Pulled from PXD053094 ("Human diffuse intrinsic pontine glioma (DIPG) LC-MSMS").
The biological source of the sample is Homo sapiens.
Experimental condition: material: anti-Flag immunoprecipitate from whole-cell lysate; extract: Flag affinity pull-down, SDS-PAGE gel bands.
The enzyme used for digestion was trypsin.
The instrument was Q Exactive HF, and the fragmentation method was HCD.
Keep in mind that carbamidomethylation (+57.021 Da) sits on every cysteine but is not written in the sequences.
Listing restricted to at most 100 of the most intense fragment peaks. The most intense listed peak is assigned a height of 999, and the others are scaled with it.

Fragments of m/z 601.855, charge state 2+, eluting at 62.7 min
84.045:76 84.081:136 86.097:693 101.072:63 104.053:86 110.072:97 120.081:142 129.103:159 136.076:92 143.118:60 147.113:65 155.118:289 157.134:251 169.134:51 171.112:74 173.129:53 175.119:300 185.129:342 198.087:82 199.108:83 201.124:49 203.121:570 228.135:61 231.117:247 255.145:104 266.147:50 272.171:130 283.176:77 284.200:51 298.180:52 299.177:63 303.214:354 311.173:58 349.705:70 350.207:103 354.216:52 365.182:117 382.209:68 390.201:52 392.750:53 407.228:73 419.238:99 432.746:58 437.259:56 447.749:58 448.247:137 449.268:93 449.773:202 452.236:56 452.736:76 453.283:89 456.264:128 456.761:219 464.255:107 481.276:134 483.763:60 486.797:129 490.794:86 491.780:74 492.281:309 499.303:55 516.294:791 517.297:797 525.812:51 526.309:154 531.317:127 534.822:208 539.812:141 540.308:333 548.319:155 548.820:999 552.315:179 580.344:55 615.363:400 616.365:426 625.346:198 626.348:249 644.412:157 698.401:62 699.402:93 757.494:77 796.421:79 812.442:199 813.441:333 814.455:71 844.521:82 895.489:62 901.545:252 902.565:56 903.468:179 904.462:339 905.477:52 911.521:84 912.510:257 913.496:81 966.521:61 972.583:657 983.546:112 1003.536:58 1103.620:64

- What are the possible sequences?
  VMAGSLLLDKR (confidence 0.99)

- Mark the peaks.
  imm K-NH3 (84.081), imm L/I (86.097), imm M (104.053), y1 (175.119), a2 (203.121), b2 (231.117), y2 (303.214), y9++ (486.797), y10++ (552.315), y5 (644.412), y6 (757.494), y7 (844.521), y8 (901.545), y9 (972.583), y10 (1103.620)

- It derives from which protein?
  Cytoplasmic FMR1-interacting protein 1 (CYFIP1, Q7L576), residues 716 to 726.